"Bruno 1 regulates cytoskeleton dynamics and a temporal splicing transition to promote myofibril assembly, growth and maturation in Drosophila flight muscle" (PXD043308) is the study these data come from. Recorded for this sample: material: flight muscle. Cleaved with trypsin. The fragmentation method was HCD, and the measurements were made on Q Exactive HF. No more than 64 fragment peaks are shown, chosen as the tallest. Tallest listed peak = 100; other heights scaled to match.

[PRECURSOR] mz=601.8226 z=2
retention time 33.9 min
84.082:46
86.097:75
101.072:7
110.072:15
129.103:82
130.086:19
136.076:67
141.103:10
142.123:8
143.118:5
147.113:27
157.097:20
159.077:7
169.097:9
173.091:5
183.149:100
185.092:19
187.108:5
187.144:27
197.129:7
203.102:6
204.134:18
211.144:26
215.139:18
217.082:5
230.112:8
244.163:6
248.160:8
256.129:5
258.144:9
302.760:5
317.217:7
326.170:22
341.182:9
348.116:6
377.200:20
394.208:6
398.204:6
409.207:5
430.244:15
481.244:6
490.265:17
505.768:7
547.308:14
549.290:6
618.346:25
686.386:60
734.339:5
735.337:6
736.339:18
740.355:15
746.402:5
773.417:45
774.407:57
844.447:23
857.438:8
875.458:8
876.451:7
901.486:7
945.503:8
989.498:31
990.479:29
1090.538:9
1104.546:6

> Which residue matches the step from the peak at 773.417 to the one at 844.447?
Difference 71.030, in line with alanine (A) (residue mass 71.037).

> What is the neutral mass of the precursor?
1201.631 Da [(m/z − 1.00728) × 2].

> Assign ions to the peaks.
y1 +K = 147.11, y2 +G = 204.13, y5 +SQA = 490.27, y7 +PV = 686.39, y8 +S = 773.42, y9 +A = 844.45, y10 +T = 945.50, b2 +GV = 157.10, b3 +T = 258.14, y1-NH3 = 130.09, y2-NH3 = 187.11, b4-H2O = 341.18, a2 = 129.10, ASP internal = 256.13, Imm-K-NH3 = 84.08, Imm-Q = 101.07

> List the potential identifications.
GVTTASPVSQAGK
Reliability: 99%
Other contenders: none close

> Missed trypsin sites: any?
No, none.

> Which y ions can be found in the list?
y1, y2, y5, y7, y8, y9 and y10.

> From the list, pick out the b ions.
b2 and b3.